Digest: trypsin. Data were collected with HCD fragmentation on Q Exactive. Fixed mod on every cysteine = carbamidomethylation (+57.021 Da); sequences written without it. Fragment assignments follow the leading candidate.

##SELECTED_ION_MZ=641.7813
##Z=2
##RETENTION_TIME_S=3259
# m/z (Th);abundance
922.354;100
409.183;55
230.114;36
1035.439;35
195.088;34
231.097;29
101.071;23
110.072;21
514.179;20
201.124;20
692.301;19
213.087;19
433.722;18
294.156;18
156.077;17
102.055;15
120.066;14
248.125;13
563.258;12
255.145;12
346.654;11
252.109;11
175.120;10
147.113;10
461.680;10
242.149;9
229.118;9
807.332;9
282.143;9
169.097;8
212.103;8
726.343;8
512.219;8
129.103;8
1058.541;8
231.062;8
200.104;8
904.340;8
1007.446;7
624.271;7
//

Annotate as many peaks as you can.
120.066 y1, 248.125 y2, 195.088 b2, 294.156 b3, 409.183 b4, 563.258 b6, 692.301 b7, 346.654 b7²⁺, 807.332 b8, 922.354 b9, 461.680 b9²⁺, 1035.439 b10, 102.055 y1-H2O, 230.114 y2-H2O, 231.097 y2-NH3, 904.340 b9-H2O, 1007.446 a10, 201.124 int. DL-CO, 213.087 int. DP, 229.118 int. DL, 231.062 int. DD, 242.149 int. LQ, 514.179 int. PGEDD, 101.071 immonium Q, 110.072 immonium H

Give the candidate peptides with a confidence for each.
  GHVDPGEDDLQT, 0.99

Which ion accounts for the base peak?
At m/z 922.354: b9, corresponding to the first 9 residues (GHVDPGEDD), charge 1+.

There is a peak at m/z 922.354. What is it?
The peak at m/z 922.354 is the ion b9, which here means the first 9 residues (GHVDPGEDD), charge 1+.